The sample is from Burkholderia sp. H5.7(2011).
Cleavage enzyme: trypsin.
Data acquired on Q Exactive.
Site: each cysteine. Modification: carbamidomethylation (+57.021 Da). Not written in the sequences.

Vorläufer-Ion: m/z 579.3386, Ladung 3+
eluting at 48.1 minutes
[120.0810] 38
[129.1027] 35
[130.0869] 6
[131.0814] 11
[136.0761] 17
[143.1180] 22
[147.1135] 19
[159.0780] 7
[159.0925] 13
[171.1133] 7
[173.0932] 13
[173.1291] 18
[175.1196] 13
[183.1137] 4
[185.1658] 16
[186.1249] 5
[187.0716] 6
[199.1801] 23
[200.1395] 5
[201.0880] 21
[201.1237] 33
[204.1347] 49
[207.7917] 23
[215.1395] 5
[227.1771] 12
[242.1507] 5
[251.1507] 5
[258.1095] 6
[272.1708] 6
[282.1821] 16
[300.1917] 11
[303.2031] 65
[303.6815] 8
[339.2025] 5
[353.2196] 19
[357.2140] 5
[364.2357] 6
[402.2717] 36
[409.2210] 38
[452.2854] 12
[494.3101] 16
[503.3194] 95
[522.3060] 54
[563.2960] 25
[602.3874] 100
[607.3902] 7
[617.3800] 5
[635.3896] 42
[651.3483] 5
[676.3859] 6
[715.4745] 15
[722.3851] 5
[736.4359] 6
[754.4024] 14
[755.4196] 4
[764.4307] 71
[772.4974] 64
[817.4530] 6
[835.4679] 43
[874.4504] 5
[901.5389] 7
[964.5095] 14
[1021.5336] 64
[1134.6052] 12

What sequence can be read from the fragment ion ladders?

Taking the precursor at m/z 579.3386 with its charge of 3+, we get a neutral mass of 1734.994 Da.

y series, reading in from the C-terminus, initial value water plus a proton (19.018):
y1 147.1135: +128.0957 = K
y2 204.1347: +57.0212 = G
y3 303.2031: +99.0684 = V
y4 402.2717: +99.0686 = V
y5 503.3194: +101.0477 = T
y6 602.3874: +99.0680 = V
y7 715.4745: +113.0871 = L/I
y8 772.4974: +57.0229 = G
y9 901.5389: +129.0415 = E
Subtracting the last y ion from MH+: 834.46 = an unassigned stretch

b-ion series, N-terminus onward, starting at 1.007 (a proton):
b2 159.0780: +158.0707 = a mass that would fit A + S, or G + T
b4 409.2210: +250.1430 = a mass that would fit H + L/I
b5 522.3060: +113.0850 = L/I
b6 635.3896: +113.0836 = L/I
b7 764.4307: +129.0411 = E
b8 835.4679: +71.0372 = A
b9 964.5095: +129.0416 = E
b10 1021.5336: +57.0241 = G
b11 1134.6052: +113.0716 = L/I

Result: <gap 158.0707><gap 250.1430>LLEAEGLVTVVGK, incomplete where a mass is shown. Mass does not tell L from I, so L stands for either.

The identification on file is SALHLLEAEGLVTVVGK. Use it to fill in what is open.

The gap of 158.0707 is SA, calculated 158.069.
The gap of 250.1430 is LH, calculated 250.143.
Peptide mass: 1734.988 Da (calculated).

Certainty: 99%
Peak identities: 129.1027 = y1-H2O+, 130.0869 = y1-NH3+, 131.0814 = a2+, 143.1180 = internal GL-CO, 147.1135 = y1+, 159.0780 = b2+, 171.1133 = internal GL, 173.0932 = internal EA-CO, 173.1291 = internal VT-CO, 183.1137 = internal VT-H2O, 186.1249 = y2-H2O+, 187.0716 = internal EG, 199.1801 = internal LL-CO, 201.0880 = internal EA, 201.1237 = internal VT, 204.1347 = y2+, 227.1771 = internal LL, 251.1507 = internal LH, 258.1095 = internal AEG, 282.1821 = internal VTV-H2O, 300.1917 = internal VTV, 303.2031 = y3+, 357.2140 = internal TVVG, 364.2357 = internal LHL, 402.2717 = y4+, 409.2210 = b4+, 494.3101 = a5+, 503.3194 = y5+, 522.3060 = b5+, 602.3874 = y6+, 607.3902 = a6+, 617.3800 = b6-H2O+, 635.3896 = b6+, 715.4745 = y7+, 736.4359 = a7+, 764.4307 = b7+, 772.4974 = y8+, 817.4530 = b8-H2O+, 835.4679 = b8+, 901.5389 = y9+, 964.5095 = b9+, 1021.5336 = b10+, 1134.6052 = b11+